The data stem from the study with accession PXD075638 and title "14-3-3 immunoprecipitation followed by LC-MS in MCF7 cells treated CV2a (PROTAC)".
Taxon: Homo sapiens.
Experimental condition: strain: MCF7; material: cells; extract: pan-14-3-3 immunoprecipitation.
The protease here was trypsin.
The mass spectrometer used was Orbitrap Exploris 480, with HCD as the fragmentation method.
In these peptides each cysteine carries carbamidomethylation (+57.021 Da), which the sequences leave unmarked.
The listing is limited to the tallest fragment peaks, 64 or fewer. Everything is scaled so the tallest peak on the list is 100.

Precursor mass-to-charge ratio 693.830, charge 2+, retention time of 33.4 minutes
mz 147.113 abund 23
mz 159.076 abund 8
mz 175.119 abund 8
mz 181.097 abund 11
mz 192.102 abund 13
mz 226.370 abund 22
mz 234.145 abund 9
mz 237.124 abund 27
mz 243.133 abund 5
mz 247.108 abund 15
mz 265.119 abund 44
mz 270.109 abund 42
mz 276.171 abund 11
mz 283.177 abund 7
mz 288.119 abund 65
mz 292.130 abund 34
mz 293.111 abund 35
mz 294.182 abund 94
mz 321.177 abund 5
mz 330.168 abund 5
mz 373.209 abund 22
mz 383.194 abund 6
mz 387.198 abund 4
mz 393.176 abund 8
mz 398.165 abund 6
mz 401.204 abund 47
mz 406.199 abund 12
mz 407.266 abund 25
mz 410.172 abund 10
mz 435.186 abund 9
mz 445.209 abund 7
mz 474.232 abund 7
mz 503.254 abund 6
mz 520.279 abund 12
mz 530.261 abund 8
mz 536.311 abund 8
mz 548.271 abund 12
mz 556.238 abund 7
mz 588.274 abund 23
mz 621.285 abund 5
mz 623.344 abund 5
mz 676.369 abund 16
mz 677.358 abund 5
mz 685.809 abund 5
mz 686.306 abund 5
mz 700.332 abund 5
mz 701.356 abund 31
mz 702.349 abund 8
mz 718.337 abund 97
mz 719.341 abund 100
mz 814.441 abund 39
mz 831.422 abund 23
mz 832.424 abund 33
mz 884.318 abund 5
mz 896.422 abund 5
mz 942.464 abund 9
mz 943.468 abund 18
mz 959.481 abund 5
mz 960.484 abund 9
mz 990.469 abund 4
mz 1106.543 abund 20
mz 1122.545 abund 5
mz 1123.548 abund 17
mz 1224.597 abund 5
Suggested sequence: YTYQLPGNESSK
Reliability: 0.99
Modifications: none; Theoretical neutral mass: 1385.6463 Da; Share of listed intensity explained: 24%; Bond coverage: 8 of 11; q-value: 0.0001; Observed mass: 1385.645 Da
Annotated peaks: 147.113 y1; 234.145 y2; 237.124 a2; 247.108 b2-H2O; 265.119 b2; 321.177 y3; 393.176 internal TYQ; 398.165 internal PGNE; 410.172 b3-H2O; 556.238 b4; 621.285 y6; 700.332 y7-H2O; 718.337 y7; 831.422 y8; 959.481 y9; 1122.545 y10